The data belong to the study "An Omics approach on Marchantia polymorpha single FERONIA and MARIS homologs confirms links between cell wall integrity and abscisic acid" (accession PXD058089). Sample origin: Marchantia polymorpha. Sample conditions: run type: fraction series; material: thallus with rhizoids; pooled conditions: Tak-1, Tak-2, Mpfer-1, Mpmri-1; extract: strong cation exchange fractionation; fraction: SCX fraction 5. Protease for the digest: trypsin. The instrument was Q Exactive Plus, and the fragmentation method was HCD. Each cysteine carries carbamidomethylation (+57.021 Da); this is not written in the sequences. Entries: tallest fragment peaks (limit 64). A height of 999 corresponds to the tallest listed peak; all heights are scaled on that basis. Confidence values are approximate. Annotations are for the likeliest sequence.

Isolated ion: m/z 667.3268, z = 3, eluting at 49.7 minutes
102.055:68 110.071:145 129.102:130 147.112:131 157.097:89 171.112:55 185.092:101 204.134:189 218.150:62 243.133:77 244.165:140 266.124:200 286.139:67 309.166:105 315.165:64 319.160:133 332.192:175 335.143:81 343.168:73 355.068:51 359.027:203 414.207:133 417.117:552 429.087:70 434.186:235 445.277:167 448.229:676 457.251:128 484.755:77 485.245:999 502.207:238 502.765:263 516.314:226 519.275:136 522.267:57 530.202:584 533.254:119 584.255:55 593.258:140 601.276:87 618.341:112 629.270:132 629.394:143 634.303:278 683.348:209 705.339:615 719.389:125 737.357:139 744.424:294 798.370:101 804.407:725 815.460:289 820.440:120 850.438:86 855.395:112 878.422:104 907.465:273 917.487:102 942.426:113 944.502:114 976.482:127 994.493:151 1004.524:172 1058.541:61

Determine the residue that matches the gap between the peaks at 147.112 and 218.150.
Gap: 71.038 | Match: alanine (A) | Residue mass: 71.037

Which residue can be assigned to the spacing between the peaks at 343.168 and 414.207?
Between the peaks lies a gap of 71.039, matching alanine (A), for which the residue mass is 71.037.

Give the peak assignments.
  485.245 b5
  744.424 y7
  815.460 y8
  516.314 y5
  683.348 b7
  332.192 y3
  445.277 y4
  629.394 y6
  593.258 b12^2
  414.207 b4
  147.112 y1
  129.102 y1-H2O
  457.251 a5
  944.502 y9
  942.426 b10
  855.395 b9
  798.370 b8
  343.168 b3
  102.055 Imm-E
  315.165 y3-NH3
  218.150 y2
  1058.541 y10
  584.255 b12-H2O^2

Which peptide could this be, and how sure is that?
RADAAPTN(deam)GSNEADLALNAK, 99%

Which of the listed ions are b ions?
b3, b4, b5, b7, b8, b9, b10 and b12.

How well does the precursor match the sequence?
The calculated m/z is 667.3275, so the error is -1.0 ppm.